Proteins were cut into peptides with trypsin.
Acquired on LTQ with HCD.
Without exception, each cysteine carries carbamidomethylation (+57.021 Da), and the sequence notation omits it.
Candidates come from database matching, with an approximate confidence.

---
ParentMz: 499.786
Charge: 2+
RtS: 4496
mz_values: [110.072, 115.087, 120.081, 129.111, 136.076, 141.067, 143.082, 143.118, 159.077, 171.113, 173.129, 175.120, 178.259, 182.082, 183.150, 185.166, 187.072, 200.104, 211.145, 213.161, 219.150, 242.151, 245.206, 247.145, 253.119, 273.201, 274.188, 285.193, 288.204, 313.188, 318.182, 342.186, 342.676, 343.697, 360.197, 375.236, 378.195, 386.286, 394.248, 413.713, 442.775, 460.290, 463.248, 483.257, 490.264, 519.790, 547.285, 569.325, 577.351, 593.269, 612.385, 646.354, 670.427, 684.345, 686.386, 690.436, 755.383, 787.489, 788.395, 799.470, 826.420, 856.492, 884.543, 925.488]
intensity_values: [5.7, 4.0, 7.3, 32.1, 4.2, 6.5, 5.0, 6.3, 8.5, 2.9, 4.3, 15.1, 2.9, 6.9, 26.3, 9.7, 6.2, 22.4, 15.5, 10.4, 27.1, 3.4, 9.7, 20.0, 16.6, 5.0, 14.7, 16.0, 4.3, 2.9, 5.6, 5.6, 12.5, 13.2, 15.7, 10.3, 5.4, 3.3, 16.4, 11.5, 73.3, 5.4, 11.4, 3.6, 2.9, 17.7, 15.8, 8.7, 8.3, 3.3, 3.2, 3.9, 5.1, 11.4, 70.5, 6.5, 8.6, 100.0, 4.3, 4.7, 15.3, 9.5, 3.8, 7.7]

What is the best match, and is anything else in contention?
AAGLPETALR
Estimated probability: 0.99

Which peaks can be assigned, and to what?
115.087 a2
143.082 b2
175.120 y1
200.104 b3
285.193 a4
288.204 y2
313.188 b4
343.697 y6²⁺
460.290 y4
686.386 y6
799.470 y7
856.492 y8

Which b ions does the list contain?
b2, b3 and b4.